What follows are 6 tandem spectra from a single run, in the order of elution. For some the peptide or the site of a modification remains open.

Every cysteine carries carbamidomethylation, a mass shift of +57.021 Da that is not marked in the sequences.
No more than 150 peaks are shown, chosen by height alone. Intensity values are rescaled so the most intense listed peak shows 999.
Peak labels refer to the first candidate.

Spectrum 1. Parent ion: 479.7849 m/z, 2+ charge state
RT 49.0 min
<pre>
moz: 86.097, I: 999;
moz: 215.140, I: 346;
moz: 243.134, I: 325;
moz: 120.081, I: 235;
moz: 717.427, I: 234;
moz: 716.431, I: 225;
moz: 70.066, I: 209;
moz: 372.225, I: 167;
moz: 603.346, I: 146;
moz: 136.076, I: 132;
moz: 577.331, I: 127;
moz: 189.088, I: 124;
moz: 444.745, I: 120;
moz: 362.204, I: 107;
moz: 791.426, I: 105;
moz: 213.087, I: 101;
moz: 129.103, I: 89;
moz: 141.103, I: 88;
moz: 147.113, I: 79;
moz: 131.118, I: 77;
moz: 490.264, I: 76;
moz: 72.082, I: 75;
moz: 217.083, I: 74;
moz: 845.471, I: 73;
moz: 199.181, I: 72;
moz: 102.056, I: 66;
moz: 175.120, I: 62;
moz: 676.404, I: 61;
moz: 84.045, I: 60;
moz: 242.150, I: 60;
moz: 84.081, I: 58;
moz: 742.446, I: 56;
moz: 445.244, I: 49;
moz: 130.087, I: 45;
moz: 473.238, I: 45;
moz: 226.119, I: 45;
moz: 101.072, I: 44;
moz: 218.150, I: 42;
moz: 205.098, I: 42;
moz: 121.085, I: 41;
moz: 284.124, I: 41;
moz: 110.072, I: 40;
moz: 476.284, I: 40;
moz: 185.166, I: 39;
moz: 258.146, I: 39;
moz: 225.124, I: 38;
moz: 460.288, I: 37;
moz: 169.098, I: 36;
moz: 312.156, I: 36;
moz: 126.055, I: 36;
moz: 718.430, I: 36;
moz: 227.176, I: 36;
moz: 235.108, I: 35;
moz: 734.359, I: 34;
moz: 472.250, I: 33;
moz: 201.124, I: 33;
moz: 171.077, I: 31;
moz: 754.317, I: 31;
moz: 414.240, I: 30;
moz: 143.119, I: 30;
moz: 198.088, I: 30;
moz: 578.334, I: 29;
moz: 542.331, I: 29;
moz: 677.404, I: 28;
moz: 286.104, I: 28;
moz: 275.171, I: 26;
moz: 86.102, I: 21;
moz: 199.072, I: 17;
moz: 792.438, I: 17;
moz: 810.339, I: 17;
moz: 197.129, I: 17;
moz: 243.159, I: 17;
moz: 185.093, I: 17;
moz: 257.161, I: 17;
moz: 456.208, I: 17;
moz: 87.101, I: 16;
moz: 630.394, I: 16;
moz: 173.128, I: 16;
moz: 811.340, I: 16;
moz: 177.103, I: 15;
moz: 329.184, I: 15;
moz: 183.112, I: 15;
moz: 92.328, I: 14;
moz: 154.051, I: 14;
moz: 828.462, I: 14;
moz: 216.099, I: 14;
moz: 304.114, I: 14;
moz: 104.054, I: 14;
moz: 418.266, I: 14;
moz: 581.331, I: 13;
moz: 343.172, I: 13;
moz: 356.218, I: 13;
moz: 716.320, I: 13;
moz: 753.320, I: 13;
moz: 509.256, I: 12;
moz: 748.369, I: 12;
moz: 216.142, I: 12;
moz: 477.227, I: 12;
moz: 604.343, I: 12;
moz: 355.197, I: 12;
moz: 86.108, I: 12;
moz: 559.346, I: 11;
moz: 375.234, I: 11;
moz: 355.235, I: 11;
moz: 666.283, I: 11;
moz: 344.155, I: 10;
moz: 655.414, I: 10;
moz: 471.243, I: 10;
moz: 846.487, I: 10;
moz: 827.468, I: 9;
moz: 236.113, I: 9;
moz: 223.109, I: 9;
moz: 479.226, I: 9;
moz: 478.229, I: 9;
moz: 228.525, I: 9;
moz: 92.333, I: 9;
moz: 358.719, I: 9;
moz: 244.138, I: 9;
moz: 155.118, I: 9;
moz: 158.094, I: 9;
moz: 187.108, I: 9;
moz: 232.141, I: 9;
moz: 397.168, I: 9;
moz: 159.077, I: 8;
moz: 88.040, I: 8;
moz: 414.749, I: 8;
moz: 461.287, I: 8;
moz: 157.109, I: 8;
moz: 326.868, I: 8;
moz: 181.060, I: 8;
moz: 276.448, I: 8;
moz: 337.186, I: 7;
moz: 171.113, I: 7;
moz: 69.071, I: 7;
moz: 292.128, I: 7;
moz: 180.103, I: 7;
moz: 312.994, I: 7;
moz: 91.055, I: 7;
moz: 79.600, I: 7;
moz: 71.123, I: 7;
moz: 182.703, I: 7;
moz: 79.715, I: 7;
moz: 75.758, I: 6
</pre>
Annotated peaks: 147.113: y1 +K | 275.171: y2 +Q | 362.204: y3 +S | 490.264: y4 +Q | 603.346: y5 +I | 716.431: y6 +I | 358.719: y6++ | 845.471: y7 +E | 243.134: b2 +LE | 356.218: b3 +I | 129.103: y1-H2O | 130.087: y1-NH3 | 257.161: y2-H2O | 258.146: y2-NH3 | 472.250: y4-H2O | 473.238: y4-NH3 | 827.468: y7-H2O | 414.240: y7-H2O++ | 225.124: b2-H2O | 215.140: a2 | 198.088: int(QS-H2O) | 199.181: int(II-CO) | 216.099: int(QS) | 227.176: int(II) | 242.150: int(IQ) | 329.184: int(IQS) | 344.155: int(QSQ) | 355.235: int(IIQ) | 84.045: imm(E-H2O) | 84.081: imm(K-NH3) | 86.097: imm(L/I) | 101.072: imm(Q) | 102.056: imm(E) | 87.101: imm(L/I) M+1 | 216.142: a2 M+1 | 244.138: b2 M+1
Top hit: LEIIQSQK
Conf.: 99%

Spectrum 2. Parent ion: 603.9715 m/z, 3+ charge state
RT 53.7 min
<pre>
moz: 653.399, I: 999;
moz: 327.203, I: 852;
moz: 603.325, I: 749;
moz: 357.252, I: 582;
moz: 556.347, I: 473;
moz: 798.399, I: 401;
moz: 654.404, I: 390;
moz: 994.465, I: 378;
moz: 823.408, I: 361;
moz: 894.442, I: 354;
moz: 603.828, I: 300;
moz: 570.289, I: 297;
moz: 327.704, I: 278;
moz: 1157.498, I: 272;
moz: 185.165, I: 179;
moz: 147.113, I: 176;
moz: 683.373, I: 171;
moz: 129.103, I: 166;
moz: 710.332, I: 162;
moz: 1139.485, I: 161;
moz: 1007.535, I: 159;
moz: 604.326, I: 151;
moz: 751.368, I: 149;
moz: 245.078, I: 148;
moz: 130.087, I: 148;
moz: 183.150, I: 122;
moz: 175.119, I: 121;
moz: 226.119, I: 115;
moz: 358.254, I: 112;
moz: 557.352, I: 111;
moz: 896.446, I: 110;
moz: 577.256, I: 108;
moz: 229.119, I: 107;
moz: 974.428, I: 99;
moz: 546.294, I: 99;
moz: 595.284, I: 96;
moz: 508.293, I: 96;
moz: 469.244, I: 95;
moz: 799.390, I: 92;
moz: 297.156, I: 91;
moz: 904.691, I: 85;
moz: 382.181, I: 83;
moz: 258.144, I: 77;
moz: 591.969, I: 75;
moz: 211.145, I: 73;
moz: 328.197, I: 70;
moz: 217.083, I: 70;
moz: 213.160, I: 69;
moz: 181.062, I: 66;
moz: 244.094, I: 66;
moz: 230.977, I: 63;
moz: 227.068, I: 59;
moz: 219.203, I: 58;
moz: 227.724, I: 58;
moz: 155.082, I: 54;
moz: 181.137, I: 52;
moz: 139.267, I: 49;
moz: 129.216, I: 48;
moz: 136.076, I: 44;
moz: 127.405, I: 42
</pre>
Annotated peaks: 147.113: y1 +K | 357.252: y3 +PL | 556.347: y6 +GAA | 653.399: y7 +P | 327.203: y7++ | 469.244: b4 | 570.289: b5 +T | 683.373: b6 +L | 798.399: b7 +D | 1157.498: b10 +EDD | 129.103: y1-H2O | 130.087: y1-NH3 | 226.119: b4-H2O++ | 1139.485: b10-H2O | 155.082: int(PG) | 183.150: int(PL-CO) | 211.145: int(PL) | 217.083: int(DE-CO) | 227.068: int(DE-H2O) | 229.119: int(LD) | 244.094: int(DQ) | 245.078: int(DE) | 297.156: int(PGAA) | 327.704: y7++ M+1 | 358.254: y3 M+1 | 557.352: y6 M+1 | 654.404: y7 M+1
Top hit: KPDQTLDEDDPGAAPLK
Conf.: 99%

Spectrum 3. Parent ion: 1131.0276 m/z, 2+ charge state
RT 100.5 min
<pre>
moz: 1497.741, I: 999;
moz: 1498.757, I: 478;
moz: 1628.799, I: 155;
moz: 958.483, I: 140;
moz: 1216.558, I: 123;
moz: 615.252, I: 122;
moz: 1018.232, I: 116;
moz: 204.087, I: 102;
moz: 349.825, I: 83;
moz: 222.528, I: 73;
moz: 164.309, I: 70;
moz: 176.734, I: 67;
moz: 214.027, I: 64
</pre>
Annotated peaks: 958.483: y8 | 1216.558: y10 +EE | 1497.741: y13 +PAL | 1628.799: y14 +M | 615.252: b7-H2O | 1498.757: y13 M+1
Top hit: SCGAGSLMPALEEPQPDQAFR
Conf.: 60%

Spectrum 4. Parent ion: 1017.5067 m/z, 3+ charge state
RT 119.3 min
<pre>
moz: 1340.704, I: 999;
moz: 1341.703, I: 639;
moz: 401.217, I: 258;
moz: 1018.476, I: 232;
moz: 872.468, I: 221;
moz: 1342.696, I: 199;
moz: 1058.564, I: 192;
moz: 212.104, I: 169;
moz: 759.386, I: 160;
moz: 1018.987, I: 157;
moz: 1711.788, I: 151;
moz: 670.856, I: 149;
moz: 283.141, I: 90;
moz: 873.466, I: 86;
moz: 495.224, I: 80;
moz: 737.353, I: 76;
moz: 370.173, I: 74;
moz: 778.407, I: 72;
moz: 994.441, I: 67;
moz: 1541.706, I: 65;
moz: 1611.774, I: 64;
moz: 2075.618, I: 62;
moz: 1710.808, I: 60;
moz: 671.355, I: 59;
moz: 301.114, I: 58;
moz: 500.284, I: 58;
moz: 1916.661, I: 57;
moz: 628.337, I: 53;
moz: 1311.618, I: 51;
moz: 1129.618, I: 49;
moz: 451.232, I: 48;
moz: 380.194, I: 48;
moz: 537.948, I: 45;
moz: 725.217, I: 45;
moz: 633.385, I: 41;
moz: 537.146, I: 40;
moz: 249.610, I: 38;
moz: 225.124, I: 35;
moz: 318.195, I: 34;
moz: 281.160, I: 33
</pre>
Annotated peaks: 401.217: y3 +PER | 500.284: y4 +V | 628.337: y5 +Q | 759.386: y6 +M | 380.194: y6++ | 872.468: y7 +I | 1058.564: y9 +SV | 1129.618: y10 +A | 1340.704: y12 +PN | 670.856: y12++ | 778.407: b8 | 1311.618: b12 | 1710.808: b16 | 212.104: int(PN) | 283.141: int(PNA) | 301.114: int(NAD) | 370.173: int(PNAS) | 495.224: int(PPNAD) | 671.355: y12++ M+1 | 873.466: y7 M+1 | 1341.703: y12 M+1 | 1342.696: y12 M+2
Top hit: VAPPNADLEQEFQDGVPNASVIMQVPER
Conf.: 90%

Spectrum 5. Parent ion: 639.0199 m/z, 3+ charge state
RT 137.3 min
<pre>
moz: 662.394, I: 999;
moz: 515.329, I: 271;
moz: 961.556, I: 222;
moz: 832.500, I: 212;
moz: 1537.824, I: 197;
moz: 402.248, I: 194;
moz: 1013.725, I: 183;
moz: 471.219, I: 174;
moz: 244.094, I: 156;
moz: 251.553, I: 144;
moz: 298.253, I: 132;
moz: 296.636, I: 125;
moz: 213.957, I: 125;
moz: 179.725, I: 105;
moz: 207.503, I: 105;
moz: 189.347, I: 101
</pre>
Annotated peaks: 402.248: y3 +LNR | 515.329: y4 +I | 662.394: y5 +F | 832.500: y7 +GI | 961.556: y8 +E | 244.094: b2 +DQ | 471.219: b4 +NL
Top hit: DQNLLLGAEEGIFILNR
Conf.: 90%

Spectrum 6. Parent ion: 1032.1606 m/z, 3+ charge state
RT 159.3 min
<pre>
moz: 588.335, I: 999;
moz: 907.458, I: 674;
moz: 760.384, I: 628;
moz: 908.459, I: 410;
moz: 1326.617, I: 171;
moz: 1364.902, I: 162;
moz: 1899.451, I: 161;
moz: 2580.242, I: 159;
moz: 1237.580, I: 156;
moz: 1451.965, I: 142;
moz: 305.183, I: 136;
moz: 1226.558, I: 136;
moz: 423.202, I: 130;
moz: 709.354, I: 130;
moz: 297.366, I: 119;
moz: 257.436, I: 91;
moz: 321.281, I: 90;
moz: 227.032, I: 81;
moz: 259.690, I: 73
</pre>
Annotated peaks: 305.183: y3 +TGK | 588.335: y6 +PSV | 760.384: y8 +GD | 907.458: y9 +F | 1226.558: b10 | 423.202: int(FFQ) | 908.459: y9 M+1
Top hit: ILMEMGEFFQVQDDYLDLFGDPSVTGK
Conf.: 60%

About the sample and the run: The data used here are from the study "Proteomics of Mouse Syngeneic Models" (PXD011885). The sample was obtained from Mus musculus. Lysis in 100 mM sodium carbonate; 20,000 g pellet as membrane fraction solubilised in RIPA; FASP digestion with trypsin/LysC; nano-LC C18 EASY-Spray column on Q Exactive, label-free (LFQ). Sample conditions: strain: A20; tumor type: B cell lymphoma; extract: membrane-enriched fraction. The protein sample was treated with trypsin for digestion. For these measurements the instrument was Q Exactive and fragmentation was done by HCD.